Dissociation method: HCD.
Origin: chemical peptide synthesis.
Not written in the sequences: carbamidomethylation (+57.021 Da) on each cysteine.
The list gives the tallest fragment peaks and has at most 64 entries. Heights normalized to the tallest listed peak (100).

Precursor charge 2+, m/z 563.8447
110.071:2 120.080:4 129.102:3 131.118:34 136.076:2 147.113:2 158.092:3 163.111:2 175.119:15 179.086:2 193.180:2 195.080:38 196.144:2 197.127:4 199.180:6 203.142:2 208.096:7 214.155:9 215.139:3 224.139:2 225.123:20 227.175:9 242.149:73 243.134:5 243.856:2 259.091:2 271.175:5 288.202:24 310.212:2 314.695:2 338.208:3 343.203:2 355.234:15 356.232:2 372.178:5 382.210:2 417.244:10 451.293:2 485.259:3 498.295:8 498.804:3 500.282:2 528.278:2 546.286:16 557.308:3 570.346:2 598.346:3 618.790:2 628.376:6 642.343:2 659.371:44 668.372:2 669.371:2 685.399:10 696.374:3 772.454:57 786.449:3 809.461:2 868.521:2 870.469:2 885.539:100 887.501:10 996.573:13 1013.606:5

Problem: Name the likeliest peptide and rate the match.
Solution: LQLLLEELR, 0.99

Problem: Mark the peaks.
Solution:
158.092,y(1)-NH3
175.119,y(1)
199.180,LL-CO internal
214.155,a(2)
215.139,LE-CO internal
224.139,b(2)-H2O
225.123,b(2)-NH3
227.175,LL internal
242.149,b(2)
243.134,LE internal
259.091,EE internal
271.175,y(2)-NH3
288.202,y(2)
338.208,b(3)-NH3
355.234,b(3)
372.178,LEE internal
417.244,y(3)
451.293,b(4)-NH3
485.259,LLEE internal
498.295,y(8)-H2O++
528.278,y(4)-H2O
546.286,y(4)
642.343,y(5)-NH3
659.371,y(5)
772.454,y(6)
885.539,y(7)
996.573,y(8)-NH3
1013.606,y(8)

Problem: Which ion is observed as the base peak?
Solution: m/z 885.539 is due to y(7), that is, the last 7 residues (LLLEELR), charge 1+.

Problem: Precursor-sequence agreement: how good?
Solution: Using the theoretical m/z of 563.8452, one obtains an error of -0.8 ppm.

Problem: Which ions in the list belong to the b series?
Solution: b2 and b3.